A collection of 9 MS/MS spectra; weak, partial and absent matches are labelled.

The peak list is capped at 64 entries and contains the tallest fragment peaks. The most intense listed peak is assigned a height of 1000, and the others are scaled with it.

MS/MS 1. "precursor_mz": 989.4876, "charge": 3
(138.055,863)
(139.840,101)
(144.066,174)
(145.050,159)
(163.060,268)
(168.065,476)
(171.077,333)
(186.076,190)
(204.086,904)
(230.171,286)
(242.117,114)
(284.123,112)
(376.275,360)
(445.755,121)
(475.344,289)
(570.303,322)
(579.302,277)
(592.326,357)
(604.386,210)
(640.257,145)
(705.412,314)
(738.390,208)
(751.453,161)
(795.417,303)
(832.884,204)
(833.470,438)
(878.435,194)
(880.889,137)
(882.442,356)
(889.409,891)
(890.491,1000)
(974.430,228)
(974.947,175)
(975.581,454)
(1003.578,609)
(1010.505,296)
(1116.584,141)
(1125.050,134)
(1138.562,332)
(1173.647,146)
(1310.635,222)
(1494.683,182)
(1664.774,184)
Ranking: not identified

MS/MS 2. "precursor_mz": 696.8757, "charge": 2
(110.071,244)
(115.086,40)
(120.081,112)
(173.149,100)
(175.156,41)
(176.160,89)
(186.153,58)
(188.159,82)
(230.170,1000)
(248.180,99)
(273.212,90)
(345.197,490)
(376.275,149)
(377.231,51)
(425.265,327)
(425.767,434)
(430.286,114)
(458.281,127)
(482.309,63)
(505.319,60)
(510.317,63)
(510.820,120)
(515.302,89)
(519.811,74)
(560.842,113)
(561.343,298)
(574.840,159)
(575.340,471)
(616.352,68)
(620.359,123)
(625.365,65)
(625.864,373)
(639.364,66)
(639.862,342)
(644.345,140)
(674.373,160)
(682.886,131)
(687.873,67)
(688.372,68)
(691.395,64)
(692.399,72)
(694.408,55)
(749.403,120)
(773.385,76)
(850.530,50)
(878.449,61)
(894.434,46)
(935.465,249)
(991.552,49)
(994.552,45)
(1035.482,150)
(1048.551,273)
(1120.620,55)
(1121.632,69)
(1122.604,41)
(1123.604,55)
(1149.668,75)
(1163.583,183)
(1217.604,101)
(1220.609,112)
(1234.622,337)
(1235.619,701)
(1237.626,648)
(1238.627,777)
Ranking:
#1 (tmt)-DLGEEN(-nh3)FK(tmt) [moderate, 75%]
Peak labels: 120.081 (imm F) | 230.170 (intact tag) | 345.197 (b1) | 376.275 (y1) | 430.286 (a2) | 458.281 (b2) | 515.302 (b3) | 616.352 (a4) | 620.359 (y3) | 644.345 (b4) | 687.873 (p-H2O++) | 688.372 (p-H2O++ M+1) | 749.403 (y4) | 773.385 (b5) | 878.449 (y5) | 935.465 (y6) | 1048.551 (y7)

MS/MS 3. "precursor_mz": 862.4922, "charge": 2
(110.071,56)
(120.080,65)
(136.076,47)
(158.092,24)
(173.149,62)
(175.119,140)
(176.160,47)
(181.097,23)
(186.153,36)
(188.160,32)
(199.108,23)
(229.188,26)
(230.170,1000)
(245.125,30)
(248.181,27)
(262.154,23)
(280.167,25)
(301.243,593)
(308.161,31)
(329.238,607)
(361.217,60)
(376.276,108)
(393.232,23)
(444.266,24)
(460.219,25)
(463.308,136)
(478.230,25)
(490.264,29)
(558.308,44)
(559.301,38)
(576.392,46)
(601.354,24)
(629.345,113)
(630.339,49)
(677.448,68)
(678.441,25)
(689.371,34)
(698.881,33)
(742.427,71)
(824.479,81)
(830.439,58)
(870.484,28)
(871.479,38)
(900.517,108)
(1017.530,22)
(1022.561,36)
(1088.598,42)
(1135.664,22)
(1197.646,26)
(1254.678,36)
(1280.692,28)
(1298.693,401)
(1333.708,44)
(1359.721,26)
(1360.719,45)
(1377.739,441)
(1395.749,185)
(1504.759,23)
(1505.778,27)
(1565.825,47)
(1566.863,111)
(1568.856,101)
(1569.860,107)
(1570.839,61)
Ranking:
#1 (tmt)-VPQ(-nh3)VSTPTLVEVSR [moderate, 75%]
Peak labels: 158.092 (y1-NH3) | 175.119 (y1) | 181.097 (int(TP-H2O)) | 199.108 (int(TP)) | 230.170 (intact tag) | 245.125 (y2-NH3) | 262.154 (y2) | 301.243 (a1) | 308.161 (int(PQ(-nh3)V)) | 329.238 (b1) | 361.217 (y3) | 393.232 (y7-H2O++) | 490.264 (y4) | 689.371 (y13-H2O++) | 824.479 (b6) | 900.517 (y8) | 1022.561 (b8) | 1088.598 (y10) | 1135.664 (b9) | 1280.692 (y12-H2O) | 1298.693 (y12) | 1377.739 (y13-H2O) | 1395.749 (y13)

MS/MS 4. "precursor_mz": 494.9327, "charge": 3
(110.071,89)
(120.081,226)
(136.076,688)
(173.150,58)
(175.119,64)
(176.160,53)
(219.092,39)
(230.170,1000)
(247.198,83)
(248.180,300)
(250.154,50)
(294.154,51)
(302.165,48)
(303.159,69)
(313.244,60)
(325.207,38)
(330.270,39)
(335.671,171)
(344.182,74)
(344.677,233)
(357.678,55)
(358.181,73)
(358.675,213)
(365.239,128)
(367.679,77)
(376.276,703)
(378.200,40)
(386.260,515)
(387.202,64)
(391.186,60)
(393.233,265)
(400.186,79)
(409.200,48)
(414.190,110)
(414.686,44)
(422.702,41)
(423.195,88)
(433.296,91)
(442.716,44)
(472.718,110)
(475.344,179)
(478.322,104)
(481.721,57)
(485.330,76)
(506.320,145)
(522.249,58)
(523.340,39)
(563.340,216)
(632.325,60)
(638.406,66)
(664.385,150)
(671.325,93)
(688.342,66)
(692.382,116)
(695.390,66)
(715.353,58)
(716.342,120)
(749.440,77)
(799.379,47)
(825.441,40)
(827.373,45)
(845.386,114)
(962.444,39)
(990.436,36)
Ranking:
#1 (tmt)-YLGEEYVK(tmt) and an aluminium ion in place of three protons (+23.958 Da), position not fixed by the fragments [high, 90%]
Peak labels: 136.076 (imm Y) | 230.170 (intact tag) | 365.239 (a1) | 376.276 (y1) | 393.233 (b1) | 475.344 (y2) | 478.322 (a2) | 506.320 (b2) | 563.340 (b3) | 638.406 (y3) | 688.342 (a4) | 716.342 (b4) | 749.440 (y4-H2O) | 827.373 (b5-H2O) | 845.386 (b5) | 990.436 (b6-H2O)

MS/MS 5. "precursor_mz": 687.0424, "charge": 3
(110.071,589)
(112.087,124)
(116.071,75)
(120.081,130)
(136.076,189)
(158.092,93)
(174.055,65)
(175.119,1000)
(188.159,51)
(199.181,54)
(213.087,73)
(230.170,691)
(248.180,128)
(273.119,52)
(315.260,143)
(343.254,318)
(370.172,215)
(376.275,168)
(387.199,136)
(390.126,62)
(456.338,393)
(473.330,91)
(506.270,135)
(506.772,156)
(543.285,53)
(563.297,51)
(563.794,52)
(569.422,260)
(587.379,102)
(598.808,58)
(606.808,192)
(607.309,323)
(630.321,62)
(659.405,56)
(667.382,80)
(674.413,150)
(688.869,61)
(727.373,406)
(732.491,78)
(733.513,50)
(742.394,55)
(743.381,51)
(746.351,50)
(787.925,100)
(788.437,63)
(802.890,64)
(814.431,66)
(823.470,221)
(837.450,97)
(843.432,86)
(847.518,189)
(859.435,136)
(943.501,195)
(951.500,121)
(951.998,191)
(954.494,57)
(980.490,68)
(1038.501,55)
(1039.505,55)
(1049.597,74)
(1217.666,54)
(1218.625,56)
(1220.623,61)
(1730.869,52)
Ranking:
#1 (tmt)-LLIYSNN(deam)QRPSGVPDR [low, 55%]
#2 (tmt)-LLIYSN(deam)NQRPSGVPDR [very low, 30%]
#3 (tmt)-LLIYSNNQ(deam)RPSGVPDR [very low, 5%]
Too few site-determining ions to place the modification firmly.
Peak labels for the first candidate: 112.087 (imm R-NH3) | 136.076 (imm Y) | 158.092 (y1-NH3) | 175.119 (y1) | 230.170 (intact tag) | 273.119 (y2-NH3) | 315.260 (a1) | 343.254 (b1) | 370.172 (y3-NH3) | 387.199 (y3) | 456.338 (b2) | 506.270 (y9++) | 506.772 (y9++ M+1) | 543.285 (y5) | 569.422 (b3) | 630.321 (y6) | 727.373 (y7) | 732.491 (b4)

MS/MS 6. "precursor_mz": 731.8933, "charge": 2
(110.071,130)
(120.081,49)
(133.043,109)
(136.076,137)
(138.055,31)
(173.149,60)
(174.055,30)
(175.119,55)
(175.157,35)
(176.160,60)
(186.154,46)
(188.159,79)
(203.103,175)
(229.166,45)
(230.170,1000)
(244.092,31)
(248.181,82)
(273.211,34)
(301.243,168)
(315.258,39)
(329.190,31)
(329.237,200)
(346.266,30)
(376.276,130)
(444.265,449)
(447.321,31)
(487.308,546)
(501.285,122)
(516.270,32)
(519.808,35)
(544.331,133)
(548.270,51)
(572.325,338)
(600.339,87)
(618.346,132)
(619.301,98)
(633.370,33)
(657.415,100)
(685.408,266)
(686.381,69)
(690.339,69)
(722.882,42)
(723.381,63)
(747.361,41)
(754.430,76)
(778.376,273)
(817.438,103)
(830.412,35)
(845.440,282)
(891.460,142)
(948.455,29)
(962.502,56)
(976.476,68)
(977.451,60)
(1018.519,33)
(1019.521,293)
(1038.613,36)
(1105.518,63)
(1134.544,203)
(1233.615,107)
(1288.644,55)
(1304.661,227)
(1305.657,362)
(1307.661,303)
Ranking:
#1 (tmt)-VDGALC(cam)ME(-h2o)K(tmt) [high, 90%]
Monoisotopic mass: 1461.7726 Da; Intensity explained: 64%; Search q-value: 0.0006; Order not shown by the fragments: none
Peak labels: 133.043 (imm C(cam)) | 230.170 (intact tag) | 244.092 (int(DGA)) | 301.243 (a1) | 329.237 (b1) | 376.276 (y1) | 444.265 (b2) | 487.308 (y2) | 501.285 (b3) | 544.331 (a4) | 572.325 (b4) | 600.339 (y3-H2O) | 618.346 (y3) | 657.415 (a5) | 685.408 (b5) | 722.882 (p-H2O++) | 723.381 (p-NH3++) | 778.376 (y4) | 817.438 (a6) | 845.440 (b6) | 891.460 (y5) | 962.502 (y6) | 976.476 (b7) | 1019.521 (y7) | 1134.544 (y8)

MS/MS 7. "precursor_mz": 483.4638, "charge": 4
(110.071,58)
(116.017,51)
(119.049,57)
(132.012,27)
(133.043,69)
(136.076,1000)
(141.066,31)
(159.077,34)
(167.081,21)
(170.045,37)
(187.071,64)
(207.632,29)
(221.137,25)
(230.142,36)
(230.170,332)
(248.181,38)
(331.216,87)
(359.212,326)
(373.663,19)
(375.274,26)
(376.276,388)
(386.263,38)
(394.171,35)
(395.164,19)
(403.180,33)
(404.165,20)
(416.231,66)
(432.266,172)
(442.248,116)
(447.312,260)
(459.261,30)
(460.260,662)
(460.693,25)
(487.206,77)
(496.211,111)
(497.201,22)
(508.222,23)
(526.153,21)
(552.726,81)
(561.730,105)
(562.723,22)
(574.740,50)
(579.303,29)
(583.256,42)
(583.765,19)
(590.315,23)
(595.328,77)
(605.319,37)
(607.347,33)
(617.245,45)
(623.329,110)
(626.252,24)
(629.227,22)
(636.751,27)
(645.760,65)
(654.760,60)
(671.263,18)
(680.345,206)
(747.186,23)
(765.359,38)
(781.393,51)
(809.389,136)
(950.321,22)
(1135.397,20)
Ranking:
#1 (tmt)-ETYGEM(ox)ADC(cam)C(cam)AK(tmt) plus a sodium ion in place of a proton (+21.982 Da), site not determined [high, 90%]
Peak labels: 133.043 (imm C(cam)) | 136.076 (imm Y) | 159.077 (int(GE-CO)) | 187.071 (int(GE)) | 230.170 (intact tag) | 331.216 (a1) | 359.212 (b1) | 376.276 (y1) | 432.266 (a2) | 442.248 (b2-H2O) | 447.312 (y2) | 460.260 (b2) | 552.726 (y7-H2O++) | 561.730 (y7++) | 590.315 (y3-NH3) | 595.328 (a3) | 607.347 (y3) | 617.245 (y8-H2O++) | 623.329 (b3) | 626.252 (y8++) | 645.760 (y9-H2O++) | 654.760 (y9++) | 680.345 (b4) | 781.393 (a5) | 809.389 (b5)

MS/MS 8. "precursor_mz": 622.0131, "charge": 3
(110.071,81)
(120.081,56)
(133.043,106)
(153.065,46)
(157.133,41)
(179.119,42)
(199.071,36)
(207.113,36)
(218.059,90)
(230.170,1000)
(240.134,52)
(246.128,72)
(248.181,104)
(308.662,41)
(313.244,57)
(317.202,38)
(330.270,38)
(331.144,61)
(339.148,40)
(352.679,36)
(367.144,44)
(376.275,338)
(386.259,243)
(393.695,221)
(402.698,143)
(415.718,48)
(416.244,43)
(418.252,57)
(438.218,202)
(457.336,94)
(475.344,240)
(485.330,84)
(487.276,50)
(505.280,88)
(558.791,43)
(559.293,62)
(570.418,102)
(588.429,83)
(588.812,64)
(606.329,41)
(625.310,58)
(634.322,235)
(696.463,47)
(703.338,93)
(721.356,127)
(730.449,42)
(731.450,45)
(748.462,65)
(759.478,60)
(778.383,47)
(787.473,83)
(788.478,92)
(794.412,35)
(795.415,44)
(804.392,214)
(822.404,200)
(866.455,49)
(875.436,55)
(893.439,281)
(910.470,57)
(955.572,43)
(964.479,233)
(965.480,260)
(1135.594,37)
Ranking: unassigned

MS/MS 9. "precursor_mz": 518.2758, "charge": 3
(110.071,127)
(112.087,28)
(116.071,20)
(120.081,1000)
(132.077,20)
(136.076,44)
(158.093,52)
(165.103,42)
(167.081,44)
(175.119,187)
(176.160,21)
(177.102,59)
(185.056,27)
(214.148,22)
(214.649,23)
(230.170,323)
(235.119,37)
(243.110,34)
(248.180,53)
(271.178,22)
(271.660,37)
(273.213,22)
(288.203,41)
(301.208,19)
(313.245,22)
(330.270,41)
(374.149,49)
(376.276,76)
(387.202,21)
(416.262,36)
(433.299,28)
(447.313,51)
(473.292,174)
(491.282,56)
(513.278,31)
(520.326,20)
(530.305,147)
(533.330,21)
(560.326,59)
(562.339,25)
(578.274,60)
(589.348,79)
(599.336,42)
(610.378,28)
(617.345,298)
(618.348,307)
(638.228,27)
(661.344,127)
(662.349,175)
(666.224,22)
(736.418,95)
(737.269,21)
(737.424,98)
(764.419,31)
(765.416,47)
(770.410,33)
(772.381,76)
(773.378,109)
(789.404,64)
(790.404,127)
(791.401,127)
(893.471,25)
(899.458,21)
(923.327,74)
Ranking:
#1 K(tmt)DSGFQMNQLR [high, 90%]
#2 (tmt)-KDSGFQMNQLR [very low, 10%]
Too few site-determining ions to place the modification firmly.
Monoisotopic mass: 1551.8031 Da; Intensity explained: 58%; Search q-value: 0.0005; Order not shown by the fragments: K1-D2
Peak labels for the first candidate: 112.087 (imm R-NH3) | 120.081 (imm F) | 158.093 (y1-NH3) | 175.119 (y1) | 230.170 (intact tag) | 243.110 (int(NQ)) | 271.178 (y2-NH3) | 271.660 (b3-H2O++) | 288.203 (y2) | 330.270 (a1) | 374.149 (int(QMN)) | 416.262 (y3) | 473.292 (b2) | 513.278 (y4-NH3) | 530.305 (y4) | 560.326 (b3) | 589.348 (a4) | 599.336 (b4-H2O) | 617.345 (b4) | 661.344 (y5) | 736.418 (a5) | 764.419 (b5) | 772.381 (y6-NH3) | 789.404 (y6)

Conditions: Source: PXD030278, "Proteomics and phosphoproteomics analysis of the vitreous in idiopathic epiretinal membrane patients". The sample was obtained from Homo sapiens. Vitreous lysed with protease and phosphatase inhibitors, acetone-precipitated, trypsin-digested, TMT-labelled, high-pH RP fractionated into 9 fractions, IMAC phosphopeptide enrichment; nanoLC-MS/MS on Orbitrap Exploris 480 with FAIMS, DDA HCD. Sample details: material: vitreous humor. Proteolysis: trypsin. For these measurements the instrument was Orbitrap Exploris 480 and fragmentation was done by HCD.